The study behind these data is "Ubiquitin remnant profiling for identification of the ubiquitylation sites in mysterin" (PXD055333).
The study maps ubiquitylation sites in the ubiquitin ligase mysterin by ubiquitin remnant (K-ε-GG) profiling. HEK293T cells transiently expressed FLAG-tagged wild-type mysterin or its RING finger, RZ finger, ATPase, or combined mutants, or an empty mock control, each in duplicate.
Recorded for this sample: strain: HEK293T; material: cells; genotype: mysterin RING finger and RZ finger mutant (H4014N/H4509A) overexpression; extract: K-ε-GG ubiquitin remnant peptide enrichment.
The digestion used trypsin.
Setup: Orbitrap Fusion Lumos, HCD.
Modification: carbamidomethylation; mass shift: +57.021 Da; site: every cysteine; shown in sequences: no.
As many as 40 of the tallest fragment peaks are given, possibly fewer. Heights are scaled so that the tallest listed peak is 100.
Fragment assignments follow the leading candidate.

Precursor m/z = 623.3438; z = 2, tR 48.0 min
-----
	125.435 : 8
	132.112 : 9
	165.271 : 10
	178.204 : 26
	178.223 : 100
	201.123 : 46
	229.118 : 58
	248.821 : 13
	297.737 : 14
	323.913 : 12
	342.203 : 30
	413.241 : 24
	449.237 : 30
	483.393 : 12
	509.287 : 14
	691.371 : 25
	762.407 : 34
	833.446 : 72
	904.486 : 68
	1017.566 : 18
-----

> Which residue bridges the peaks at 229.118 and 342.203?
A gap of 113.085 fits leucine or isoleucine (L/I), residue mass 113.084.

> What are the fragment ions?
- y5, 449.237
- y6, 691.371
- y7, 762.407
- y8, 833.446
- y9, 904.486
- y10, 1017.566
- y10^2, 509.287
- b2, 229.118
- b3, 342.203
- b4, 413.241
- a2, 201.123

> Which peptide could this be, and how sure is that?
DLLAAAK[GG]TGSGK
Confidence: 98%
Alternative assignments: none in contention